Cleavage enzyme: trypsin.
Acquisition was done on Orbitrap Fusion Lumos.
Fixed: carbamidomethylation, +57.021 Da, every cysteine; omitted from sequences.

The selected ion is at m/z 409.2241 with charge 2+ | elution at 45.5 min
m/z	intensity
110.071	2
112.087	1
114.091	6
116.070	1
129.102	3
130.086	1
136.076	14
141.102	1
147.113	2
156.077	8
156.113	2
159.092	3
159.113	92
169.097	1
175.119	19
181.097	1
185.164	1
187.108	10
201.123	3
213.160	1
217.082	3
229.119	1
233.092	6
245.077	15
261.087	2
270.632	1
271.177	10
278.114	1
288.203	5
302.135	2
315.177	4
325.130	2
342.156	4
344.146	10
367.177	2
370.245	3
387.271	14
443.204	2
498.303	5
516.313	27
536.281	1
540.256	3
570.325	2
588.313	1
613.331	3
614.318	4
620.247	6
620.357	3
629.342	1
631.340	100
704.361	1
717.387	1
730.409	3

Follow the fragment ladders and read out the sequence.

Neutral mass 816.434 Da (precursor m/z 409.2241, 2+).

y ladder, starting at 19.018 for water plus a proton, read from the C-terminus:
y1 175.119: +156.101 = R
y2 288.203: +113.084 = L/I
y3 387.271: +99.068 = V
y4 516.313: +129.042 = E
y5 631.340: +115.027 = D
y6 730.409: +99.069 = V
Gap from the last y ion to MH+: 87.03 = S

b ions, from the N-terminus, starting at a proton (1.007):
b2 187.108: +186.101 = perhaps S + V (order unknown)
b3 302.135: +115.027 = D

The peptide SVDEVLR is the match, with a theoretical mass of 816.434 Da. The ladders do not distinguish L from I.

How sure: secure
What each peak is:
631.34: y5
159.11: a2
516.31: y4
175.12: y1
245.08: internal DE
387.27: y3
187.11: b2
271.18: y2-NH3
344.15: internal VDE
288.20: y2
498.30: y4-H2O
614.32: y5-NH3
370.25: y3-NH3
730.41: y6
217.08: internal DE-CO
613.33: y5-H2O
201.12: internal EV-CO
302.14: b3
213.16: internal VL
185.16: internal VL-CO
112.09: immonium R-NH3
229.12: internal EV
169.10: b2-H2O